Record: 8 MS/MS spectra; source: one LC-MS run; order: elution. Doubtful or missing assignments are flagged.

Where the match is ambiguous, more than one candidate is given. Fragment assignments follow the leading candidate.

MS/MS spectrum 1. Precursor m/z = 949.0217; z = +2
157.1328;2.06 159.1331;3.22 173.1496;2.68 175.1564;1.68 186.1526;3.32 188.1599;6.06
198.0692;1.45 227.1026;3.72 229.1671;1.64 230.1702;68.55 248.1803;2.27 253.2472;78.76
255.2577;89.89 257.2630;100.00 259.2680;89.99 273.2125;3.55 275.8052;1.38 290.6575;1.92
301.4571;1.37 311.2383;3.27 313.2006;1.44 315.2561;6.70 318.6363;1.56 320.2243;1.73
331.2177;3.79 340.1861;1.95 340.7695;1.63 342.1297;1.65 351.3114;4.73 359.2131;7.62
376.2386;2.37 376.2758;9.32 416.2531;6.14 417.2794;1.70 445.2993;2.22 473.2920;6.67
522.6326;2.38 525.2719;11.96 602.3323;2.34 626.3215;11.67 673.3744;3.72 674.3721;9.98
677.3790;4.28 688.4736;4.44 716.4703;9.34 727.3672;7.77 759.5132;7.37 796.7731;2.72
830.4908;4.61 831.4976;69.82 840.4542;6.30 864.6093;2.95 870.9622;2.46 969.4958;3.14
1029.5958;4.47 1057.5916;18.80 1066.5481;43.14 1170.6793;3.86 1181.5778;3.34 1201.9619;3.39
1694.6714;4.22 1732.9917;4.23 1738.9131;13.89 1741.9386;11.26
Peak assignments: 376.2758 -> y1 +K[+229.1629], 525.2719 -> y2 +C[+45.9877], 626.3215 -> y3 +T, 727.3672 -> y4 +T, 840.4542 -> y5 +L, 969.4958 -> y6 +E, 1066.5481 -> y7 +P, 1181.5778 -> y8 +D, 359.2131 -> b1 +[+229.1629]-E, 716.4703 -> b2 +K[+229.1629], 831.4976 -> b3 +D, 1057.5916 -> b5 +PE, 1170.6793 -> b6 +L, 331.2177 -> a1, 688.4736 -> a2, 1029.5958 -> a5, 340.1861 -> internal-PEL, 342.1297 -> internal-DPE, 230.1702 -> tag ion
Proposed sequence: [+229.1629]-EK[+229.1629]DPELTTC[+45.9877]K[+229.1629] (prob. 0.90)

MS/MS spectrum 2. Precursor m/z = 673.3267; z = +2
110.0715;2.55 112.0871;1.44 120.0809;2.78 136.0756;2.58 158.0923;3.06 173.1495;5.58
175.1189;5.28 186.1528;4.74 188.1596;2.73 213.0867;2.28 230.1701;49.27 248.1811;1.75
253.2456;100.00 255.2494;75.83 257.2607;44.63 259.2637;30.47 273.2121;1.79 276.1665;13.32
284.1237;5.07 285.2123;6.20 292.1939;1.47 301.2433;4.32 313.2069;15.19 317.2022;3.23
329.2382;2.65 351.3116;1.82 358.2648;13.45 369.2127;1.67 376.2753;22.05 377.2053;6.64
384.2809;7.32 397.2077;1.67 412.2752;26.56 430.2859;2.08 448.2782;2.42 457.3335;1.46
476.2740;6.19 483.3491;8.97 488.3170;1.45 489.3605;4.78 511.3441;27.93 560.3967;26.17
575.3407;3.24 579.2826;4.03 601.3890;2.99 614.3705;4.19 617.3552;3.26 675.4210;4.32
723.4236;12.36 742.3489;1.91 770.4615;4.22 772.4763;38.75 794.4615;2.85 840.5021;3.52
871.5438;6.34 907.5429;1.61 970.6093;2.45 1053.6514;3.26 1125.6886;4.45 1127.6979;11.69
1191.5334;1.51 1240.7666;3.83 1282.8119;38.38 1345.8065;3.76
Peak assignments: 175.1189 -> y1 +R, 276.1665 -> y2 +T, 317.2022 -> b1 +[+229.1629]-S, 430.2859 -> b2 +L, 579.2826 -> b3 +C[+45.9877], 742.3489 -> b4 +Y, 158.0923 -> y1-NH3, 412.2752 -> b2-H2O, 112.0871 -> immonium R-NH3, 136.0756 -> immonium Y, 230.1701 -> tag ion
Proposed sequence: [+229.1629]-SLC[+45.9877]YVGGDTR (prob. 0.70); none of these (prob. 0.30)
Probably mixed in: (+229.16)-M(+15.99)VVPDALK(+229.16), charge 2, m/z 673.91; its peaks: 376.2753 -> y1, 476.2740 -> b2, 489.3605 -> y2, 560.3967 -> y3, 575.3407 -> b3, 675.4210 -> y4, 772.4763 -> y5, 871.5438 -> y6, 970.6093 -> y7

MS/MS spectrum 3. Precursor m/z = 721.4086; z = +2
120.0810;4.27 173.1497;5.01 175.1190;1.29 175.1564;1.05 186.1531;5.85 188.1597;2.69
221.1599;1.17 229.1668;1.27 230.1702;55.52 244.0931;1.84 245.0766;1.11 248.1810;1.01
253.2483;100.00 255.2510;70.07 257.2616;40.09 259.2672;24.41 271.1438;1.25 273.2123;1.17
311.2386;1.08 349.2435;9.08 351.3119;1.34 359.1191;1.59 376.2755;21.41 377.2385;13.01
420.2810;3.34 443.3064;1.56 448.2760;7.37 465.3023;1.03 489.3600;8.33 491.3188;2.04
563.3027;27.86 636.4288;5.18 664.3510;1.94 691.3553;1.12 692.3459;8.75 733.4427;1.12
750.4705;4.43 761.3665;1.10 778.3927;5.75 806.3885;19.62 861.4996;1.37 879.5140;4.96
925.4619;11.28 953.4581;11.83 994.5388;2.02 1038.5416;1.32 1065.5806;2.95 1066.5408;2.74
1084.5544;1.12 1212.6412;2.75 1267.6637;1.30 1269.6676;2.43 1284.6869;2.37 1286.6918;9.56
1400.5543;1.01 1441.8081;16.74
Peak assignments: 376.2755 -> y1 +K(+229.16), 489.3600 -> y2 +I, 636.4288 -> y3 +F, 750.4705 -> y4 +N, 879.5140 -> y5 +E, 994.5388 -> y6 +D, 1065.5806 -> y7 +A, 377.2385 -> b1 +(+229.16)-F, 448.2760 -> b2 +A, 563.3027 -> b3 +D, 692.3459 -> b4 +E, 806.3885 -> b5 +N, 953.4581 -> b6 +F, 1066.5408 -> b7 +I, 733.4427 -> y4-NH3, 861.4996 -> y5-H2O, 349.2435 -> a1, 420.2810 -> a2, 664.3510 -> a4, 778.3927 -> a5, 925.4619 -> a6, 1038.5416 -> a7, 1441.8081 -> prec, 359.1191 -> internal-DEN, 120.0810 -> immonium F, 230.1702 -> tag ion
Proposed sequence: (+229.16)-FADENFIK(+229.16) (prob. 0.99)

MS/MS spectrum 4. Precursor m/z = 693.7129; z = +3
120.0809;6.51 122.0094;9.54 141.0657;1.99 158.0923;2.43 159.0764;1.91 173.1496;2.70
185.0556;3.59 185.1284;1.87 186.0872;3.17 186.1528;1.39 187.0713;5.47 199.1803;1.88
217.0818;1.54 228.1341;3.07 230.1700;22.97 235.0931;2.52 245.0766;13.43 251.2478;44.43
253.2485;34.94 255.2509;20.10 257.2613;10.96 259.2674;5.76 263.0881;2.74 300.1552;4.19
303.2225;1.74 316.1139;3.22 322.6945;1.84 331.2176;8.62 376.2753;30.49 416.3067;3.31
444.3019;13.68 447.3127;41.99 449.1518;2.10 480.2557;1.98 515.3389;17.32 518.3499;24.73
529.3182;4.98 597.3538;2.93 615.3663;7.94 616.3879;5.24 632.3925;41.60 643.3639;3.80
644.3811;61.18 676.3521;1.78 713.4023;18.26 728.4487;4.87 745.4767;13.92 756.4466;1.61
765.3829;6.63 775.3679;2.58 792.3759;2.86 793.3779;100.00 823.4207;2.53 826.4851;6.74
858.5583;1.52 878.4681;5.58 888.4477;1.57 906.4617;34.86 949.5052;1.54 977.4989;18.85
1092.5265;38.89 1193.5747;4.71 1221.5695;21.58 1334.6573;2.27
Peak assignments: 376.2753 -> y1 +K[+229.1629], 447.3127 -> y2 +A, 518.3499 -> y3 +A, 632.3925 -> y4 +N, 745.4767 -> y5 +I, 858.5583 -> y6 +L, 331.2176 -> b1 +[+229.1629]-T, 444.3019 -> b2 +I, 515.3389 -> b3 +A, 644.3811 -> b4 +E, 793.3779 -> b5 +C[+45.9877], 906.4617 -> b6 +L, 977.4989 -> b7 +A, 1092.5265 -> b8 +D, 1221.5695 -> b9 +E, 1334.6573 -> b10 +L, 615.3663 -> y4-NH3, 728.4487 -> y5-NH3, 775.3679 -> b5-H2O, 888.4477 -> b6-H2O, 303.2225 -> a1, 416.3067 -> a2, 616.3879 -> a4, 765.3829 -> a5, 878.4681 -> a6, 949.5052 -> a7, 1193.5747 -> a9, 158.0923 -> internal-NA-CO, 159.0764 -> internal-AD-CO, 185.1284 -> internal-IA, 186.0872 -> internal-NA, 187.0713 -> internal-AD, 217.0818 -> internal-DE-CO, 228.1341 -> internal-IN, 235.0931 -> internal-C[+45.9877]L-CO, 245.0766 -> internal-DE, 263.0881 -> internal-C[+45.9877]L, 300.1552 -> internal-LAD, 316.1139 -> internal-ADE, 449.1518 -> internal-C[+45.9877]LAD, 230.1700 -> tag ion
Proposed sequence: [+229.1629]-TIAEC[+45.9877]LADELINAAK[+229.1629] (prob. 0.90)

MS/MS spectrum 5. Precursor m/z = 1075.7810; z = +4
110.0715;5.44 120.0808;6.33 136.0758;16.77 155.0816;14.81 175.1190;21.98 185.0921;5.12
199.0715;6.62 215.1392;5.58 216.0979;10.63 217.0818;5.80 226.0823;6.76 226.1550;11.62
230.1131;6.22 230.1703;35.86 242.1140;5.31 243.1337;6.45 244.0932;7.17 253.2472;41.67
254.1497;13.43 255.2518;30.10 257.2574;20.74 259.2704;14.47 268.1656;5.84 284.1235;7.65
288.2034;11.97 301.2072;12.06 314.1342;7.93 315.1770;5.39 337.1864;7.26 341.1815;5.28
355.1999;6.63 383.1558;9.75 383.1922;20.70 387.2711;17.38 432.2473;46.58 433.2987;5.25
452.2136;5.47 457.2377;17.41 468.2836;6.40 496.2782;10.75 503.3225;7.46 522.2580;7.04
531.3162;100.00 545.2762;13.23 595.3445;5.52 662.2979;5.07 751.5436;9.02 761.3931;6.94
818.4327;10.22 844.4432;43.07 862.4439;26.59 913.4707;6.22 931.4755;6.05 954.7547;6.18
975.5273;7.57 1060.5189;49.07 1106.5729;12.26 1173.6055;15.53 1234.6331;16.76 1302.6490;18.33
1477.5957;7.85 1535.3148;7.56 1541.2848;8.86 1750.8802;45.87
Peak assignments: 175.1190 -> y1 +R, 288.2034 -> y2 +L, 387.2711 -> y3 +V, 761.3931 -> y6 +QMD, 862.4439 -> y7 +T, 975.5273 -> y8 +L, 1106.5729 -> y9 +M, 1234.6331 -> y10 +Q, 301.2072 -> b1 +(+229.16)-A, 432.2473 -> b2 +M, 531.3162 -> b3 +V, 844.4432 -> b6 +PTD, 931.4755 -> b7 +S, 1060.5189 -> b8 +E, 1173.6055 -> b9 +I, 1302.6490 -> b10 +E, 545.2762 -> y9-NH3++, 913.4707 -> b7-H2O, 503.3225 -> a3, 155.0816 -> internal-PG, 185.0921 -> internal-SP, 199.0715 -> internal-TD-H2O, 215.1392 -> internal-LT, 216.0979 -> internal-NT, 217.0818 -> internal-TD, 226.0823 -> internal-EN-H2O, 230.1131 -> internal-TQ, 242.1140 -> internal-SPG, 243.1337 -> internal-EI, 244.0932 -> internal-EN, 254.1497 -> internal-PGV, 314.1342 -> internal-PTD, 341.1815 -> internal-SPGV, 355.1999 -> internal-ISPG, 383.1922 -> internal-PGVE, 496.2782 -> internal-PGVEL, 595.3445 -> internal-PGVELV, 136.0758 -> immonium Y, 230.1703 -> tag ion
Proposed sequence: (+229.16)-AMVPTDSEIENTNISPGVELVESSSSYQMLTQMDVLR (prob. 0.90)

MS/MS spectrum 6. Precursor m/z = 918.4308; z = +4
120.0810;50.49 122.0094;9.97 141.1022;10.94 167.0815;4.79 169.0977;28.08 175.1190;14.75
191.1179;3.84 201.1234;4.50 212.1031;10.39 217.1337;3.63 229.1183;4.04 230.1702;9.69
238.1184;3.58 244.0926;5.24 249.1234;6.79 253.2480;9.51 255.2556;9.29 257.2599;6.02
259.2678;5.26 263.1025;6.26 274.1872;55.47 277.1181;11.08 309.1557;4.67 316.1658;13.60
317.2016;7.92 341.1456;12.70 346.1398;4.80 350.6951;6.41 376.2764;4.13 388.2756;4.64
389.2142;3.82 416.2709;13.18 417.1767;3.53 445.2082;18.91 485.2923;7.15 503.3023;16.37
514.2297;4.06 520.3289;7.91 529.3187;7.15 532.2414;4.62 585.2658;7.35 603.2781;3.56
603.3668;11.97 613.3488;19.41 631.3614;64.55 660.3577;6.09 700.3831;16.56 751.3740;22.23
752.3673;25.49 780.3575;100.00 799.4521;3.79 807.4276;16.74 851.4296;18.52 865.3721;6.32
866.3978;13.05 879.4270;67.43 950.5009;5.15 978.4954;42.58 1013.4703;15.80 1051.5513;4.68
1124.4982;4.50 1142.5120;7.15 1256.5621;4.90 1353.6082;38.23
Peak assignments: 175.1190 -> y1 +R, 274.1872 -> y2 +V, 389.2142 -> y3 +D, 751.3740 -> y6 +SFQ, 866.3978 -> y7 +D, 1013.4703 -> y8 +F, 1142.5120 -> y9 +E, 1256.5621 -> y10 +N, 1353.6082 -> y11 +P, 317.2016 -> b1 +[+229.1629]-S, 416.2709 -> b2 +V, 503.3023 -> b3 +S, 631.3614 -> b4 +Q, 780.3575 -> b5 +C[+45.9877], 879.4270 -> b6 +V, 978.4954 -> b7 +V, 1124.4982 -> y9-H2O, 485.2923 -> b3-H2O, 613.3488 -> b4-H2O, 388.2756 -> a2, 603.3668 -> a4, 752.3673 -> a5, 851.4296 -> a6, 950.5009 -> a7, 141.1022 -> internal-PA-CO, 169.0977 -> internal-PA, 201.1234 -> internal-DL-CO, 212.1031 -> internal-PN, 229.1183 -> internal-DL, 244.0926 -> internal-NE, 249.1234 -> internal-FT, 263.1025 -> internal-FD, 277.1181 -> internal-FE, 316.1658 -> internal-PAF, 341.1456 -> internal-PNE, 445.2082 -> internal-PAFE, 532.2414 -> internal-PAFES, 603.2781 -> internal-PAFESA, 120.0810 -> immonium F, 230.1702 -> tag ion
Proposed sequence: [+229.1629]-SVSQC[+45.9877]VVPAFESAFDLNFTPNEFDSFQDVR (prob. 0.90)

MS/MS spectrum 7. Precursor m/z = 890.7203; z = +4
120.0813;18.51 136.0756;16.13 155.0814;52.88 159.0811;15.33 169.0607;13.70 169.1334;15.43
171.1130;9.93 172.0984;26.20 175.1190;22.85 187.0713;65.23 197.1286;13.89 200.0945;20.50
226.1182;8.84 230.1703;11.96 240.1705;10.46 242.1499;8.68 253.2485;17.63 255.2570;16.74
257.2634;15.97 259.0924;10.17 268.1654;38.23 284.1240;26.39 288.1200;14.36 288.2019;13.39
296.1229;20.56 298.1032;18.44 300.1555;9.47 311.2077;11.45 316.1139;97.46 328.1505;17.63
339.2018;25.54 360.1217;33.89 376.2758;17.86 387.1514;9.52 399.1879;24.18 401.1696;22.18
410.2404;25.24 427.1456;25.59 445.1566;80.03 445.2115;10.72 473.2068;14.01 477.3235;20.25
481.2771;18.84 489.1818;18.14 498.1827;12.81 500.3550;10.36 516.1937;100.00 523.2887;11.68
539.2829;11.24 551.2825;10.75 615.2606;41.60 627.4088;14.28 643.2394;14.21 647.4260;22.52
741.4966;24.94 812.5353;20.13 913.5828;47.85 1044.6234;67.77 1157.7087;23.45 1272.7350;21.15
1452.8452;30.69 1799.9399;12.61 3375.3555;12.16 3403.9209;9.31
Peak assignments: 175.1190 -> y1 +R, 288.2019 -> y2 +L, 500.3550 -> y4 +LV, 741.4966 -> y6 +LQ, 812.5353 -> y7 +A, 913.5828 -> y8 +T, 1044.6234 -> y9 +M, 1157.7087 -> y10 +I, 1272.7350 -> y11 +D, 1799.9399 -> y16, 187.0713 -> b2 +(+42.01)-SG, 316.1139 -> b3 +E, 445.1566 -> b4 +E, 516.1937 -> b5 +A, 615.2606 -> b6 +V, 169.0607 -> b2-H2O, 298.1032 -> b3-H2O, 427.1456 -> b4-H2O, 498.1827 -> b5-H2O, 288.1200 -> a3, 155.0814 -> internal-PG, 169.1334 -> internal-PV-CO, 171.1130 -> internal-AV, 197.1286 -> internal-PV, 226.1182 -> internal-APG, 242.1499 -> internal-LQ, 259.0924 -> internal-EE, 268.1654 -> internal-PVA, 284.1240 -> internal-PGE, 300.1555 -> internal-EAV, 339.2018 -> internal-PVAA, 360.1217 -> internal-PM(+15.99)D, 387.1514 -> internal-GEEA, 410.2404 -> internal-PVAAA, 473.2068 -> internal-PM(+15.99)DI, 481.2771 -> internal-PVAAAA, 551.2825 -> internal-PGIPGE, 643.2394 -> internal-PGEPM(+15.99)D
Proposed sequence: (+42.01)-SGEEAVVVAEPVAAAAPGIPGEPM(+15.99)DIMTALQLVLR (prob. 0.90)

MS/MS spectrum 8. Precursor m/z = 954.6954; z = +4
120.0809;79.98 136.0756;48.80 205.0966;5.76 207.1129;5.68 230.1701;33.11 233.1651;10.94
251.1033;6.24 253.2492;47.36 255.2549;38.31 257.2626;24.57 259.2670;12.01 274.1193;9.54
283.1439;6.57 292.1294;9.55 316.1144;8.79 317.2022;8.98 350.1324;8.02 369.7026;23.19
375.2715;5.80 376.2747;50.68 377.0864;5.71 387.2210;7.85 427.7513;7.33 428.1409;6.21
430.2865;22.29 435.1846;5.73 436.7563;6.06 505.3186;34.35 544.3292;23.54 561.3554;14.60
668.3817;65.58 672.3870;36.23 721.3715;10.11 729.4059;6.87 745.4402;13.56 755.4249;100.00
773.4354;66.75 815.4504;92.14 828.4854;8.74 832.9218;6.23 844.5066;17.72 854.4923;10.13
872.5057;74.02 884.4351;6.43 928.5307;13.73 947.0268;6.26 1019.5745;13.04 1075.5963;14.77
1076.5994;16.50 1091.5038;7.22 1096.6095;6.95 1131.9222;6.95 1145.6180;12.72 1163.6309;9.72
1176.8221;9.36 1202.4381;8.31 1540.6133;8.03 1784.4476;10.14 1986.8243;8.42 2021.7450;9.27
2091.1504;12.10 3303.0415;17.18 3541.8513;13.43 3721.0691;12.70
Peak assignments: 376.2747 -> y1 +K[+229.1629], 505.3186 -> y2 +E, 668.3817 -> y3 +Y, 815.4504 -> y4 +F, 928.5307 -> y5 +I, 1075.5963 -> y6 +F, 317.2022 -> b1 +[+229.1629]-S, 430.2865 -> b2 +L, 544.3292 -> b3 +N, 672.3870 -> b4 +Q, 773.4354 -> b5 +T, 872.5057 -> b6 +V, 1019.5745 -> b7 +F, 1076.5994 -> b8 +G, 1163.6309 -> b9 +S, 755.4249 -> b5-H2O, 854.4923 -> b6-H2O, 1145.6180 -> b9-H2O, 745.4402 -> a5, 844.5066 -> a6, 205.0966 -> internal-FG, 251.1033 -> internal-SY, 274.1193 -> internal-FGS-H2O, 292.1294 -> internal-FGS, 316.1144 -> internal-DEA, 350.1324 -> internal-SFD, 435.1846 -> internal-YGVD, 120.0809 -> immonium F, 136.0756 -> immonium Y, 230.1701 -> tag ion
Proposed sequence: [+229.1629]-SLNQTVFGSYGVDC[+45.9877]SFDTDNDEAFIFYEK[+229.1629] (prob. 0.90)

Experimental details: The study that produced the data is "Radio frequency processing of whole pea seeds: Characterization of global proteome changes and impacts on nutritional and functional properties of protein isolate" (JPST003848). Species: Lathyrus oleraceus subsp. oleraceus. Experimental condition: material: seed protein isolate. Digestion of the proteins employed trypsin. The mass spectrometer was Q Exactive.